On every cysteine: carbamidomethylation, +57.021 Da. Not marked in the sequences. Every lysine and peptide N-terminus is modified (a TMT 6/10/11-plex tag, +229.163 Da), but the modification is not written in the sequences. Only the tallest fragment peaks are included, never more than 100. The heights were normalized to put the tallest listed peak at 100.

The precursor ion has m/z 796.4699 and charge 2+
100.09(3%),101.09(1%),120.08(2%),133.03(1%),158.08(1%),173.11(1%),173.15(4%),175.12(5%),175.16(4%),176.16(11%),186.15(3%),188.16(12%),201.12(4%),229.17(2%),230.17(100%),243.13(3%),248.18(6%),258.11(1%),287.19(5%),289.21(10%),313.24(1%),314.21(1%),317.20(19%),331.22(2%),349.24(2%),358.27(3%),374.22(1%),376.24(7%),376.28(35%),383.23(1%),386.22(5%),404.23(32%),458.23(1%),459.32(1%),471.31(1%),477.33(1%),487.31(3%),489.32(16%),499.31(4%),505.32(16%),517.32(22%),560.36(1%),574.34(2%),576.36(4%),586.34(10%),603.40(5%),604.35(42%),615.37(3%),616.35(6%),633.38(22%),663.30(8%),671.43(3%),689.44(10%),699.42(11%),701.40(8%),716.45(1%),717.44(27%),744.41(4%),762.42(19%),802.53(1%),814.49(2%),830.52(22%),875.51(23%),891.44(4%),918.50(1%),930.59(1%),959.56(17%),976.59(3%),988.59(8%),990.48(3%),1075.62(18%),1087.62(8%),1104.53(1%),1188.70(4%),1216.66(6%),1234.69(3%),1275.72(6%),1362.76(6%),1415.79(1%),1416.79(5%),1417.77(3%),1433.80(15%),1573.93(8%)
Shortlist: {"SSISILEQEK": "99%"}
Chemical formula: C64[13C]8H124N14[15N]2O23; Theoretical neutral mass: 1590.9234 Da; Precursor error: +1.1 ppm; Explained intensity: 77%
Ion assignments:
201.12,internal SI
230.17,cleaved tag
243.13,internal LE
258.11,internal EQ
289.21,a(1)
314.21,internal ISI
317.20,b(1)
358.27,y(1)-H2O
376.24,a(2)
376.28,y(1)
386.22,b(2)-H2O
404.23,b(2)
487.31,y(2)-H2O
489.32,a(3)
499.31,b(3)-H2O
505.32,y(2)
517.32,b(3)
576.36,a(4)
586.34,b(4)-H2O
604.35,b(4)
615.37,y(3)-H2O
616.35,y(3)-NH3
633.38,y(3)
689.44,a(5)
699.42,b(5)-H2O
717.44,b(5)
744.41,y(4)-H2O
762.42,y(4)
802.53,a(6)
830.52,b(6)
875.51,y(5)
959.56,b(7)
988.59,y(6)
1075.62,y(7)
1087.62,b(8)
1188.70,y(8)
1216.66,b(9)

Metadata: The sample originates from Homo sapiens. Sample details: material: secretome (cell culture supernatant). Proteolysis: trypsin. The instrument in this experiment was Q Exactive.